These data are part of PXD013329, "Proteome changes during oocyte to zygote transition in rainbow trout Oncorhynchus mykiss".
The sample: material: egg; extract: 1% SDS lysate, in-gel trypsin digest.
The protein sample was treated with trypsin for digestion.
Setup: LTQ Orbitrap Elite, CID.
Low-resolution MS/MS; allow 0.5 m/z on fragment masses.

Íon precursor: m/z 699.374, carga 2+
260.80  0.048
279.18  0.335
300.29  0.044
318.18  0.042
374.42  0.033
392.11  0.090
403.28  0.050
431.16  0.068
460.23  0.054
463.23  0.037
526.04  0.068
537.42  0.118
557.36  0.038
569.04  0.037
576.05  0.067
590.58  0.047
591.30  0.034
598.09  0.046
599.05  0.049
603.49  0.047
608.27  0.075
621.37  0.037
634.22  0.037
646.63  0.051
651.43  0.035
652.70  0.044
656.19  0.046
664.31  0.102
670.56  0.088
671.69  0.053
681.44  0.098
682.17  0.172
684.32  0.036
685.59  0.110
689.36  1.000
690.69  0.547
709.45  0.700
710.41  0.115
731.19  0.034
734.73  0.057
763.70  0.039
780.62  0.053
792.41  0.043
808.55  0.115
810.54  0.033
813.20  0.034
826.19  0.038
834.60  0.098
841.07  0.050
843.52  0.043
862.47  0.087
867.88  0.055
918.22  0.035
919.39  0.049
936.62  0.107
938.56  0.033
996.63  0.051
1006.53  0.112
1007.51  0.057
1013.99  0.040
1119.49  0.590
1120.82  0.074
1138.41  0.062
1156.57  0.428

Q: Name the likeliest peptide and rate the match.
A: IVSEFIPGYIPY
Probability correct: 98%

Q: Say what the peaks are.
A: 279.18 [y2+]; 392.11 [y3+]; 709.45 [y6+]; 300.29 [b3+]; 689.36 [b6+]; 843.52 [b8+]; 1006.53 [b9+]; 1119.49 [b10+]; 537.42 [y4-H2O+]; 690.69 [precursor-H2O++]; 710.41 [y6+ M+1]; 1007.51 [b9+ M+1]

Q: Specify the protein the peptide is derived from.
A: Vitellogenin (vtg1, Q92093), residues 1297 to 1308 (not unique: other genes encoding it, 22).

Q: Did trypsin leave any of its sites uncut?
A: Missed sites: 0.

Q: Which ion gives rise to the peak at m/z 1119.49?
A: m/z 1119.49 is labelled b10+, which refers to the first 10 residues (IVSEFIPGYI), charge 1+.

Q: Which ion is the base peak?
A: At m/z 689.36 the ion is b6+, which denotes the first 6 residues (IVSEFI), charge 1+.